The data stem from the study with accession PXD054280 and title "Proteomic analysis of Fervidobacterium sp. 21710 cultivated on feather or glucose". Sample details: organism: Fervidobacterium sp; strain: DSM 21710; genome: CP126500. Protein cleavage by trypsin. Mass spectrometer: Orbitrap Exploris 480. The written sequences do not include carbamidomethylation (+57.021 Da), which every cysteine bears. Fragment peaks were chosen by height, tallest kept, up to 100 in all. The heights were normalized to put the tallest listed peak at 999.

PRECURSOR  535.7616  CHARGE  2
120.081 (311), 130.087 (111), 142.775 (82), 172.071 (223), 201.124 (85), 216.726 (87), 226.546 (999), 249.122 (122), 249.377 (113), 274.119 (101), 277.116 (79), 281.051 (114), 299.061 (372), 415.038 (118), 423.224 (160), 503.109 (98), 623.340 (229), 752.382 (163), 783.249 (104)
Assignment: GNFESIFEK
Assignment confidence: confident
Chemical formula: C49H71N11O16 | Matched intensity: 33% | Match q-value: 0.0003 | Neutral mass: 1069.509 Da | Order not shown by the fragments: G1-N2, S5-I6, F7-K9
Peak assignments:
m/z 423.224: y3
m/z 623.340: y5
m/z 752.382: y6
m/z 172.071: b2
m/z 130.087: y1-NH3
m/z 120.081: immonium F